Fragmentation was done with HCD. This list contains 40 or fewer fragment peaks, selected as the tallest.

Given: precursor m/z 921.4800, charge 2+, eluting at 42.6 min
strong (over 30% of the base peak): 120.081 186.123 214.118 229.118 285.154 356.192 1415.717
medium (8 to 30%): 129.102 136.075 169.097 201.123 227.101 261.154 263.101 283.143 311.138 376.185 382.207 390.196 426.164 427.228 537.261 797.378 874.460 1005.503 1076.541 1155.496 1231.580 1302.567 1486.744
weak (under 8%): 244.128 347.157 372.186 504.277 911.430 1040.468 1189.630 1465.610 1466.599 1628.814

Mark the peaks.
y4 504.277, y8 874.460, y9 1005.503, y10 1076.541, y11 1189.630, y13 1415.717, y14 1486.744, y16 1628.814, b2 214.118, b3 285.154, b4 356.192, b5 427.228, a2 186.123, internal-AP 169.097, internal-PE 227.101

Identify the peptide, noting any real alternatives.
NVAAAPELAMGALELESR
Certainty: 99%

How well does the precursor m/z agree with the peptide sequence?
Compared with the calculated m/z (921.4749), the error amounts to +5.5 ppm.

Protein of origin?
Sulfhydryl oxidase 1 (QSOX1, O00391), residues 557 to 574.